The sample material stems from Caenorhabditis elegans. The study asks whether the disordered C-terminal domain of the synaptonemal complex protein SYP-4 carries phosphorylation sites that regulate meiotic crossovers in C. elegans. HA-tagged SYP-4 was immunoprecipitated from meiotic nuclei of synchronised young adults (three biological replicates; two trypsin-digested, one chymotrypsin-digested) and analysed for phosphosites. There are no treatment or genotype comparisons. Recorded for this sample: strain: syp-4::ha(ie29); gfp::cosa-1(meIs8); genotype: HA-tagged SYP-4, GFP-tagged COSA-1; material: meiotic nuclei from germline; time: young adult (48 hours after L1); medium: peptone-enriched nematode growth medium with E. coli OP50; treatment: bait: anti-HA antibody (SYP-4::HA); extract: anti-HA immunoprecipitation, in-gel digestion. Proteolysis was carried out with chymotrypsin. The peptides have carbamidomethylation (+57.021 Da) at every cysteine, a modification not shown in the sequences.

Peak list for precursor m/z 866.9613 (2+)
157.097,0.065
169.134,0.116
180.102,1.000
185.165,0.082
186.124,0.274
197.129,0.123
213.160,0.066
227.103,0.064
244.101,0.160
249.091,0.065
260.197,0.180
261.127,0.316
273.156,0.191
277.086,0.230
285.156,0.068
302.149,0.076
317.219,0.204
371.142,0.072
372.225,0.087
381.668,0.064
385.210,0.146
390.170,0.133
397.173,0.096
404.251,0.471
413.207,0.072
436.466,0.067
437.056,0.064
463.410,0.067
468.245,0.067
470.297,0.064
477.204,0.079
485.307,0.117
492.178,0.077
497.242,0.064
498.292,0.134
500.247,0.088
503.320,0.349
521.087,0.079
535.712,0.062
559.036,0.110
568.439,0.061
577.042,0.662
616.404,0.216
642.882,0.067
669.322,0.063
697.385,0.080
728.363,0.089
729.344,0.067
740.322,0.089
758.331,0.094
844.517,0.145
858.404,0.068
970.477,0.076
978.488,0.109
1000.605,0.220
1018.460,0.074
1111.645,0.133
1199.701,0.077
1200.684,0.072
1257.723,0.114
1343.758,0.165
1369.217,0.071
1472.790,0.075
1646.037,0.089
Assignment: IM(ox)ESGAQGVEVIVSGKL
Reliability: 99%
Monoisotopic mass: 1731.9077 Da | Protein match: Small ribosomal subunit protein uS3 (rps-3, P48152) | Protein's organism: Caenorhabditis elegans
Labelled peaks:
- b2-CH4SO, 197.129
- y2, 260.197
- b2, 261.127
- internal SGK, 273.156
- internal QGV, 285.156
- y3, 317.219
- internal VSGK, 372.225
- internal GVEV, 385.210
- b3, 390.170
- y4, 404.251
- b4-CH4SO, 413.207
- b4, 477.204
- y5-H2O, 485.307
- y5, 503.320
- y6, 616.404
- b7-CH4SO, 669.322
- y8, 844.517
- y10, 1000.605
- b10, 1018.460
- y11-NH3, 1111.645
- y12, 1199.701
- y14, 1343.758
- y15, 1472.790